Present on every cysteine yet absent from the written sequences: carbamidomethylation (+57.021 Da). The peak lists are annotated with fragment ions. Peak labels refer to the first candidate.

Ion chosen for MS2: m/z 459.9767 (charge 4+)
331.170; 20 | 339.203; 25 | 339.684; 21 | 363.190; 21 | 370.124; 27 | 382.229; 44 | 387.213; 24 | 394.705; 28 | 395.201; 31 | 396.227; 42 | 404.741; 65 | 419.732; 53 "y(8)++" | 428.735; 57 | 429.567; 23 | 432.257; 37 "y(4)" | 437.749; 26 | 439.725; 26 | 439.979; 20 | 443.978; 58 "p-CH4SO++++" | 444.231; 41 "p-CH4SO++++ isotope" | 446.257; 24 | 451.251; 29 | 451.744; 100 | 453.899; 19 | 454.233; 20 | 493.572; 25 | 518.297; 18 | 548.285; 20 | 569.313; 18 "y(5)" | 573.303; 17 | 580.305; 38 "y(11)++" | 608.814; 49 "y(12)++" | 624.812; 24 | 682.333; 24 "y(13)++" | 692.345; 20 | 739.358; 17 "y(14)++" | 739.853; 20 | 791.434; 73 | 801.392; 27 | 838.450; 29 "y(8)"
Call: M(ox)VINM(ox)GPSHPATHGTVR
Confidence: probable
PTMs: oxidation on M1 and oxidation on M5; Calculated monoisotopic mass: 1835.8771 Da; Precursor error: +0.3 ppm; Share of listed intensity explained: 28%; Bond coverage: 7 of 16; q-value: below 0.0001; Observed mass: 1835.878 Da

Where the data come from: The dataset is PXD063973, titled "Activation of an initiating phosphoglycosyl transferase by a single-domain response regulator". Material from Myxococcus xanthus DK 1622 was analysed. Sample conditions: strain: DK1622 background; material: cells. Protease used: trypsin. MS/MS on Orbitrap Exploris 480, fragmentation by HCD.